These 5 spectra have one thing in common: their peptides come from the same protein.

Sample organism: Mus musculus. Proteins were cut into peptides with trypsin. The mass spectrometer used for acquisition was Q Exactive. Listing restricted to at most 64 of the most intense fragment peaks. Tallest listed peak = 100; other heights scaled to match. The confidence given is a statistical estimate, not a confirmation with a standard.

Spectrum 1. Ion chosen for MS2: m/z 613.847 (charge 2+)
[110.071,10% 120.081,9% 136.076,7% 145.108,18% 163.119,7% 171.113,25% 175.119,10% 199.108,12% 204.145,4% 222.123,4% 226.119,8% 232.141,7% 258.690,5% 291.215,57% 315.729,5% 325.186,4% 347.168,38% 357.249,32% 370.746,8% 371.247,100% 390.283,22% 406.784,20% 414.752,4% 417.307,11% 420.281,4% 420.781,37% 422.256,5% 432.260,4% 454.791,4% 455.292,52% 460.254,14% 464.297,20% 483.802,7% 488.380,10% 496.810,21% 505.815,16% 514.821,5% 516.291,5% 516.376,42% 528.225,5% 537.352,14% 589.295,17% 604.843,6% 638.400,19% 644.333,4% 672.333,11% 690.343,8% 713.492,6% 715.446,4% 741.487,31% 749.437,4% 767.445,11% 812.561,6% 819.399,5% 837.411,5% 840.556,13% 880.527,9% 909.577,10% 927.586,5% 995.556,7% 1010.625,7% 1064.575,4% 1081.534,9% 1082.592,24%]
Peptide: [iTRAQ4plex]-SDLETFVK[iTRAQ4plex] (high)
Assigned peaks:
[110.071,10%(unknown) 120.081,9%(Imm-F) 136.076,7%(unknown) 145.108,18%(tag ion) 163.119,7%(unknown) 171.113,25%(unknown) 175.119,10%(unknown) 199.108,12%(unknown) 204.145,4%(a1+) 222.123,4%(unknown) 226.119,8%(unknown) 232.141,7%(b1+) 258.690,5%(unknown) 291.215,57%(y1+) 315.729,5%(unknown) 325.186,4%(unknown) 347.168,38%(b2+) 357.249,32%(unknown) 370.746,8%(unknown) 371.247,100%(unknown) 390.283,22%(y2+) 406.784,20%(unknown) 414.752,4%(unknown) 417.307,11%(unknown) 420.281,4%(unknown) 420.781,37%(unknown) 422.256,5%(unknown) 432.260,4%(a3+) 454.791,4%(unknown) 455.292,52%(unknown) 460.254,14%(b3+) 464.297,20%(unknown) 483.802,7%(unknown) 488.380,10%(unknown) 496.810,21%(unknown) 505.815,16%(unknown) 514.821,5%(unknown) 516.291,5%(unknown) 516.376,42%(unknown) 528.225,5%(unknown) 537.352,14%(y3+) 589.295,17%(b4+) 604.843,6%(parent-H2O++) 638.400,19%(y4+) 644.333,4%(unknown) 672.333,11%(b5-H2O+) 690.343,8%(b5+) 713.492,6%(unknown) 715.446,4%(unknown) 741.487,31%(unknown) 749.437,4%(y5-H2O+) 767.445,11%(y5+) 812.561,6%(unknown) 819.399,5%(b6-H2O+) 837.411,5%(b6+) 840.556,13%(unknown) 880.527,9%(y6+) 909.577,10%(unknown) 927.586,5%(unknown) 995.556,7%(y7+) 1010.625,7%(unknown) 1064.575,4%(unknown) 1081.534,9%(unknown) 1082.592,24%(unknown)]

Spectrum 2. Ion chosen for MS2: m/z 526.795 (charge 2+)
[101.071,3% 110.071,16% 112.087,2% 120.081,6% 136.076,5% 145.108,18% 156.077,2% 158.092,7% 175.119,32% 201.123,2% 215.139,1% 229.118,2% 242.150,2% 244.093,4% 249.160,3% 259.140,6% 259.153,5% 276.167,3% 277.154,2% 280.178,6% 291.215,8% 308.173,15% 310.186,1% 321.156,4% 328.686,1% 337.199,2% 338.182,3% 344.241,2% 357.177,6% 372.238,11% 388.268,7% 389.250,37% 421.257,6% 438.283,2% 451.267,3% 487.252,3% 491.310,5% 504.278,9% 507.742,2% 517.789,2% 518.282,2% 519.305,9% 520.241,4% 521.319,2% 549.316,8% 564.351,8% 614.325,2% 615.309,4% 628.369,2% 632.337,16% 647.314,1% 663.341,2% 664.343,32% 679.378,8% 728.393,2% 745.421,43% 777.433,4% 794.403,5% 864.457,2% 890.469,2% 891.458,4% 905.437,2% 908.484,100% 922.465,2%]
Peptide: [iTRAQ4plex]-YLQDLTR (high)
Assigned peaks:
[101.071,3%(Imm-Q) 110.071,16%(unknown) 112.087,2%(Imm-R-NH3) 120.081,6%(unknown) 136.076,5%(Imm-Y) 145.108,18%(tag ion) 156.077,2%(unknown) 158.092,7%(y1-NH3+) 175.119,32%(y1+) 201.123,2%(int DL-CO) 215.139,1%(int LT) 229.118,2%(int DL) 242.150,2%(int LQ) 244.093,4%(int QD) 249.160,3%(unknown) 259.140,6%(y2-NH3+) 259.153,5%(unknown) 276.167,3%(y2+) 277.154,2%(unknown) 280.178,6%(a1+) 291.215,8%(unknown) 308.173,15%(b1+) 310.186,1%(unknown) 321.156,4%(unknown) 328.686,1%(unknown) 337.199,2%(unknown) 338.182,3%(unknown) 344.241,2%(unknown) 357.177,6%(int LQD) 372.238,11%(unknown) 388.268,7%(unknown) 389.250,37%(y3+) 421.257,6%(b2+) 438.283,2%(unknown) 451.267,3%(unknown) 487.252,3%(y4-NH3+) 491.310,5%(unknown) 504.278,9%(y4+) 507.742,2%(unknown) 517.789,2%(parent-H2O++) 518.282,2%(parent-NH3++) 519.305,9%(unknown) 520.241,4%(unknown) 521.319,2%(a3+) 549.316,8%(b3+) 564.351,8%(unknown) 614.325,2%(y5-H2O+) 615.309,4%(y5-NH3+) 628.369,2%(unknown) 632.337,16%(y5+) 647.314,1%(b4-NH3+) 663.341,2%(unknown) 664.343,32%(b4+) 679.378,8%(unknown) 728.393,2%(y6-NH3+) 745.421,43%(y6+) 777.433,4%(b5+) 794.403,5%(unknown) 864.457,2%(unknown) 890.469,2%(unknown) 891.458,4%(unknown) 905.437,2%(unknown) 908.484,100%(unknown) 922.465,2%(unknown)]

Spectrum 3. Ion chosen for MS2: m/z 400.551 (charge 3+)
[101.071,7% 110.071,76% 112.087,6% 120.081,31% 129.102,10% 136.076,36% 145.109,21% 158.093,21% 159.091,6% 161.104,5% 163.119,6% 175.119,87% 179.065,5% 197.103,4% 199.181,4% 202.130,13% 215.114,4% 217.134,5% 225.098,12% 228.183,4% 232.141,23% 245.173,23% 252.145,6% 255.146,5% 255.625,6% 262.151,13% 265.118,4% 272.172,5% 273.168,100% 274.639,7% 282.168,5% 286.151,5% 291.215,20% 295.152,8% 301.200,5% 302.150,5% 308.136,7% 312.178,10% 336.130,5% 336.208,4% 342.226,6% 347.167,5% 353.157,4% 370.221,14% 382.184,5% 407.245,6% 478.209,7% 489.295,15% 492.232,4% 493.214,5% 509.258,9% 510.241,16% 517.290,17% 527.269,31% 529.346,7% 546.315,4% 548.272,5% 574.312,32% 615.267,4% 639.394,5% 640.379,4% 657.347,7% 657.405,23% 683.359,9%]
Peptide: [iTRAQ4plex]-GAPFGVQSHR (high)
Assigned peaks:
[101.071,7%(Imm-Q) 110.071,76%(Imm-H) 112.087,6%(Imm-R-NH3) 120.081,31%(Imm-F) 129.102,10%(unknown) 136.076,36%(unknown) 145.109,21%(tag ion) 158.093,21%(y1-NH3+) 159.091,6%(unknown) 161.104,5%(unknown) 163.119,6%(unknown) 175.119,87%(y1+) 179.065,5%(unknown) 197.103,4%(int SH-CO) 199.181,4%(unknown) 202.130,13%(b1+) 215.114,4%(unknown) 217.134,5%(unknown) 225.098,12%(int SH) 228.183,4%(unknown) 232.141,23%(unknown) 245.173,23%(a2+) 252.145,6%(unknown) 255.146,5%(unknown) 255.625,6%(y4-NH3++) 262.151,13%(unknown) 265.118,4%(unknown) 272.172,5%(unknown) 273.168,100%(b2+) 274.639,7%(unknown) 282.168,5%(unknown) 286.151,5%(unknown) 291.215,20%(unknown) 295.152,8%(y2-NH3+) 301.200,5%(unknown) 302.150,5%(int PFG) 308.136,7%(unknown) 312.178,10%(y2+) 336.130,5%(unknown) 336.208,4%(unknown) 342.226,6%(a3+) 347.167,5%(unknown) 353.157,4%(int QSH) 370.221,14%(b3+) 382.184,5%(y3-NH3+) 407.245,6%(unknown) 478.209,7%(unknown) 489.295,15%(a4+) 492.232,4%(unknown) 493.214,5%(unknown) 509.258,9%(y4-H2O+) 510.241,16%(y4-NH3+) 517.290,17%(b4+) 527.269,31%(y4+) 529.346,7%(unknown) 546.315,4%(a5+) 548.272,5%(unknown) 574.312,32%(b5+) 615.267,4%(unknown) 639.394,5%(unknown) 640.379,4%(unknown) 657.347,7%(unknown) 657.405,23%(unknown) 683.359,9%(y6+)]

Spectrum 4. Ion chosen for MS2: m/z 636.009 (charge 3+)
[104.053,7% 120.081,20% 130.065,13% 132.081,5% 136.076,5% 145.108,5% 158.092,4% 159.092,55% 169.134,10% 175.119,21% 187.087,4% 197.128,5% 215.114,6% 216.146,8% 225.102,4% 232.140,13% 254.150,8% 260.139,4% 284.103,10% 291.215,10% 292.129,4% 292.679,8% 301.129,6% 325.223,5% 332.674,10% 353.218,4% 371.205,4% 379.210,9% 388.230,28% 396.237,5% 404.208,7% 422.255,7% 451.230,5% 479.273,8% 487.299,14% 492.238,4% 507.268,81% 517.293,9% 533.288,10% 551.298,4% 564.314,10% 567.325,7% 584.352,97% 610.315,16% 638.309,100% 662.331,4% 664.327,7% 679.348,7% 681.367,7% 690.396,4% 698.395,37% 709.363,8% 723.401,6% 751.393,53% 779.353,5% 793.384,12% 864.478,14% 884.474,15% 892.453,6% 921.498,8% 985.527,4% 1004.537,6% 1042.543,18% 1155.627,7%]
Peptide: [iTRAQ4plex]-AYQMILGTWNPVGVGR (high)
Assigned peaks:
[104.053,7%(Imm-M) 120.081,20%(unknown) 130.065,13%(unknown) 132.081,5%(unknown) 136.076,5%(Imm-Y) 145.108,5%(tag ion) 158.092,4%(y1-NH3+) 159.092,55%(Imm-W) 169.134,10%(int PV-CO) 175.119,21%(y1+) 187.087,4%(unknown) 197.128,5%(int PV) 215.114,6%(y2-NH3+) 216.146,8%(b1+) 225.102,4%(unknown) 232.140,13%(y2+) 254.150,8%(int PVG) 260.139,4%(unknown) 284.103,10%(unknown) 291.215,10%(unknown) 292.129,4%(int YQ) 292.679,8%(y6++) 301.129,6%(int WN) 325.223,5%(unknown) 332.674,10%(unknown) 353.218,4%(int PVGV) 371.205,4%(y4-NH3+) 379.210,9%(b2+) 388.230,28%(y4+) 396.237,5%(unknown) 404.208,7%(unknown) 422.255,7%(unknown) 451.230,5%(unknown) 479.273,8%(a3+) 487.299,14%(y5+) 492.238,4%(unknown) 507.268,81%(b3+) 517.293,9%(unknown) 533.288,10%(unknown) 551.298,4%(unknown) 564.314,10%(unknown) 567.325,7%(y6-NH3+) 584.352,97%(y6+) 610.315,16%(a4+) 638.309,100%(b4+) 662.331,4%(unknown) 664.327,7%(unknown) 679.348,7%(unknown) 681.367,7%(y7-NH3+) 690.396,4%(unknown) 698.395,37%(y7+) 709.363,8%(unknown) 723.401,6%(a5+) 751.393,53%(b5+) 779.353,5%(unknown) 793.384,12%(unknown) 864.478,14%(b6+) 884.474,15%(y8+) 892.453,6%(unknown) 921.498,8%(b7+) 985.527,4%(y9+) 1004.537,6%(b8-H2O+) 1042.543,18%(y10+) 1155.627,7%(y11+)]

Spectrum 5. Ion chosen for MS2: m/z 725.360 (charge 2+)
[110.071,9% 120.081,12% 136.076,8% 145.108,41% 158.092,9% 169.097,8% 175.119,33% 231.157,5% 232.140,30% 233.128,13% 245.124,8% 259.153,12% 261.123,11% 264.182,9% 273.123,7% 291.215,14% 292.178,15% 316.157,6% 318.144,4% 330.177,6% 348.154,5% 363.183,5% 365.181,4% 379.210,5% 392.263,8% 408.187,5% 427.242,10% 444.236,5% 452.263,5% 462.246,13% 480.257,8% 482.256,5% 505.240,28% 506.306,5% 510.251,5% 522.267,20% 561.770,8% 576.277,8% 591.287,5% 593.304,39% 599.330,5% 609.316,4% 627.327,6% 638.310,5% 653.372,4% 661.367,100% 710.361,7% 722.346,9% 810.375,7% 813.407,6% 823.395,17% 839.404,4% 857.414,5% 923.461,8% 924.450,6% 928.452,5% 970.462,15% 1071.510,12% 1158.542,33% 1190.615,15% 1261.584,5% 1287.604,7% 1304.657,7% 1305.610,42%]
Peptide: [iTRAQ4plex]-FSTFTEAPYSR (high)
Assigned peaks:
[110.071,9%(unknown) 120.081,12%(Imm-F) 136.076,8%(Imm-Y) 145.108,41%(tag ion) 158.092,9%(y1-NH3+) 169.097,8%(int AP) 175.119,33%(y1+) 231.157,5%(unknown) 232.140,30%(unknown) 233.128,13%(int PY-CO) 245.124,8%(y2-NH3+) 259.153,12%(unknown) 261.123,11%(int PY) 264.182,9%(a1+) 273.123,7%(unknown) 291.215,14%(unknown) 292.178,15%(b1+) 316.157,6%(unknown) 318.144,4%(unknown) 330.177,6%(unknown) 348.154,5%(int PYS) 363.183,5%(unknown) 365.181,4%(unknown) 379.210,5%(b2+) 392.263,8%(unknown) 408.187,5%(y3-NH3+) 427.242,10%(unknown) 444.236,5%(unknown) 452.263,5%(a3+) 462.246,13%(b3-H2O+) 480.257,8%(b3+) 482.256,5%(unknown) 505.240,28%(y4-NH3+) 506.306,5%(unknown) 510.251,5%(unknown) 522.267,20%(y4+) 561.770,8%(unknown) 576.277,8%(y5-NH3+) 591.287,5%(unknown) 593.304,39%(y5+) 599.330,5%(a4+) 609.316,4%(b4-H2O+) 627.327,6%(b4+) 638.310,5%(unknown) 653.372,4%(unknown) 661.367,100%(unknown) 710.361,7%(b5-H2O+) 722.346,9%(y6+) 810.375,7%(unknown) 813.407,6%(unknown) 823.395,17%(y7+) 839.404,4%(b6-H2O+) 857.414,5%(b6+) 923.461,8%(unknown) 924.450,6%(unknown) 928.452,5%(b7+) 970.462,15%(y8+) 1071.510,12%(y9+) 1158.542,33%(y10+) 1190.615,15%(unknown) 1261.584,5%(unknown) 1287.604,7%(unknown) 1304.657,7%(unknown) 1305.610,42%(unknown)]

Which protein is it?
Ciliary microtubule-associated protein 2 (Cimap2, A2AVQ5).

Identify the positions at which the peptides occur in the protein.
GAPFGVQSHR (23-32), FSTFTEAPYSR (45-55), SDLETFVK (215-222), AYQMILGTWNPVGVGR (338-353), YLQDLTR (380-386).

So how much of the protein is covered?
Covered residues: 52/414 (13%).